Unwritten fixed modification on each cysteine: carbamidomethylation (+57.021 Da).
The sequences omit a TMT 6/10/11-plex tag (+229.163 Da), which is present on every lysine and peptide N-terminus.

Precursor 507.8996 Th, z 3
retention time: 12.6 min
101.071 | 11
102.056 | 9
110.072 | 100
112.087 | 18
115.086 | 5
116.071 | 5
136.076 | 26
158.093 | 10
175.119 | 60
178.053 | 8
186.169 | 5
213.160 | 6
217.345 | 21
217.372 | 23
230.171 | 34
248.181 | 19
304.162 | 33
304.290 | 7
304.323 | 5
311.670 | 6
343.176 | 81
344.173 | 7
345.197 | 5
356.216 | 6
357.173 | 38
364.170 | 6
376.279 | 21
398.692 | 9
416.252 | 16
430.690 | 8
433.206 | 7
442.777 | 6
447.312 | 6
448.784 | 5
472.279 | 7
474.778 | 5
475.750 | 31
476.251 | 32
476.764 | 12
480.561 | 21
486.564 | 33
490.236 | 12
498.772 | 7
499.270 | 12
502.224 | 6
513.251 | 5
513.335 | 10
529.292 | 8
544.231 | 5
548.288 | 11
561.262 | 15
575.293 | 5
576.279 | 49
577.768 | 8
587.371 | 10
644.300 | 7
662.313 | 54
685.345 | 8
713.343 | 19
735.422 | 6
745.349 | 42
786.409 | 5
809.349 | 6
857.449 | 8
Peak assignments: {"175.119": "y(1) +R", "304.162": "y(2) +E", "433.206": "y(3) +E", "561.262": "y(4) +Q", "662.313": "y(5) +T", "809.349": "y(6) +M(+15.99)", "416.252": "b(1) +W", "576.279": "b(2) +C", "713.343": "b(3) +H", "357.173": "b(3)(2+)", "430.690": "b(4)(2+) +M(+15.99)", "158.093": "y(1)-17", "544.231": "y(4)-17", "644.300": "y(5)-18", "745.349": "y(6)-64", "548.288": "a(2)", "685.345": "a(3)", "486.564": "parent-64(3+)", "502.224": "parent-17(3+)", "101.071": "imm Q", "102.056": "imm E", "110.072": "imm H", "112.087": "imm R-17", "230.171": "intact tag"}
Proposed sequence: WCHM(+15.99)TQEER, confident, 99%
Modified residues: oxidation on M4
Elemental formula: C60[13C]4H97N18[15N]O20S2
Theoretical neutral mass: 1520.6703 Da
Explained intensity: 55%
Backbone bonds with an ion: 8 of 8
Species: Rattus norvegicus
Residues the ladder does not order: none

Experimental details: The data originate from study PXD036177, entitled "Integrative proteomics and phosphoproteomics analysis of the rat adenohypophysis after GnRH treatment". Species of origin: Rattus norvegicus. Sample conditions: material: adenohypophysis; multiplexed conditions: negative control and GnRH (gonadorelin) treated. Protease: trypsin. Instrument used: Q Exactive HF. Fragmentation used: HCD.